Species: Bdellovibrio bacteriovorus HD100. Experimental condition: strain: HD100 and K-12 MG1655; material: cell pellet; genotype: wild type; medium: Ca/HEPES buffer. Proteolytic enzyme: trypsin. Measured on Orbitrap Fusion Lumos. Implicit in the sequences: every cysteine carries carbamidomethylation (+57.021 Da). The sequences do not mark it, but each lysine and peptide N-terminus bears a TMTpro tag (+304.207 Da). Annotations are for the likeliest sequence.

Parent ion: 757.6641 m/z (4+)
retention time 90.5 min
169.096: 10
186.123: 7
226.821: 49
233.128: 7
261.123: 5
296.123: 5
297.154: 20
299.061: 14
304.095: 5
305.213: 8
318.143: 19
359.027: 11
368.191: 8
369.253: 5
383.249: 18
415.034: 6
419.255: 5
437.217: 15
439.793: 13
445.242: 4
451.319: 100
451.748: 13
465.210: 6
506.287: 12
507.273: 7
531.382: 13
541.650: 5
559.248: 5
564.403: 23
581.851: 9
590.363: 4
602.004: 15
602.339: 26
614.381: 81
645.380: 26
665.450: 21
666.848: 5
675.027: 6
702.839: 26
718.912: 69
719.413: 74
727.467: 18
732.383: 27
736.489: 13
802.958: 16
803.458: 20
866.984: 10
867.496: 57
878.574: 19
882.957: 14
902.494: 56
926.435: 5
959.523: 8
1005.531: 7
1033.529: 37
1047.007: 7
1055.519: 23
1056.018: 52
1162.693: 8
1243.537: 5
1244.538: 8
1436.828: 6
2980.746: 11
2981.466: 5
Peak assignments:
451.319: y1+
564.403: y2+
665.450: y3+
736.489: y4+
1162.693: y8+
581.851: y8++
419.255: b1+
506.287: b2+
732.383: b4+
902.494: b6+
1033.529: b7+
1005.531: a7+
318.143: int PYG
465.210: int PYGF
305.213: cleaved tag
Possible identities:
#1 NSPELGMPYGFPALSPSELATLK [90%]
Modified residues: only the fixed ones; Chemical formula: C126[13C]14H221N27[15N]4O40S; Intensity explained: 29%; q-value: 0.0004; From protein: Cis/trans isomerase (cti, Q6MMH8); Taxon: Bdellovibrio bacteriovorus; Measured neutral mass: 3026.627 Da